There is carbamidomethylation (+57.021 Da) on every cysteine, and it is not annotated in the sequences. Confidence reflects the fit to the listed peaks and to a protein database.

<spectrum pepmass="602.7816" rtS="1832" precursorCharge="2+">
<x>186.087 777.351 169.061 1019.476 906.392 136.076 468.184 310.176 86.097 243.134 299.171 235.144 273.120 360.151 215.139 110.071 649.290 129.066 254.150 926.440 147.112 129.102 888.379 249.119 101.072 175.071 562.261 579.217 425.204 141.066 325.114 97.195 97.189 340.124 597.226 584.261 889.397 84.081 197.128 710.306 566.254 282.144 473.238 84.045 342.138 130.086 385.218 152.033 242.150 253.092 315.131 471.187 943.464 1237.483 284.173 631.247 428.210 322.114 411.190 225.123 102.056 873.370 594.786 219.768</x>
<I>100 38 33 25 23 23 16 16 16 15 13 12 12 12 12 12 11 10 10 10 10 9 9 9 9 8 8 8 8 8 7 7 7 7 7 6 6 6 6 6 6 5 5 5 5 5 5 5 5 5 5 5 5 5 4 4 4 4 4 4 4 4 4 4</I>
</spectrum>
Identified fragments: b(2) at 186.087; y(7) at 777.351; b(2)-NH3 at 169.061; y(9) at 1019.476; y(8) at 906.392; Imm-Y at 136.076; y(2) at 310.176; Imm-L/I at 86.097; int. LE at 243.134; b(3) at 299.171; int. LE-CO at 215.139; Imm-H at 110.071; y(5) at 649.290; int. GA at 129.066; y(1) at 147.112; y(1)-H2O at 129.102; y(8)-H2O at 888.379; Imm-Q at 101.072; y(4) at 562.261; y(3) at 425.204; int. SHD at 340.124; Imm-K-NH3 at 84.081; b(3)-NH3 at 282.144; Imm-E-H2O at 84.045; y(1)-NH3 at 130.086; int. QL at 242.150; int. HD at 253.092; b(4) at 428.210; int. SHD-H2O at 322.114; b(4)-NH3 at 411.190; int. LE-H2O at 225.123; Imm-E at 102.056
Putative peptide: GQLEGASHDYK, secure
Chemical formula: C51H77N15O19 | Theoretical neutral mass: 1203.5520 Da | Explained intensity: 67% | Bonds covered: 8 of 10 | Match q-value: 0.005 | Species: Loxodonta africana | Peptide ends: one end was not made by the enzyme | Order taken from the database: G1-Q2, G5-A6

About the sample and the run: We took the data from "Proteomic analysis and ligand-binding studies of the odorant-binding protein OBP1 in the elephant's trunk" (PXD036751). The sample under study is from Loxodonta africana. Protease for the digest: trypsin. Which instrument and fragmentation? Q Exactive Plus and HCD.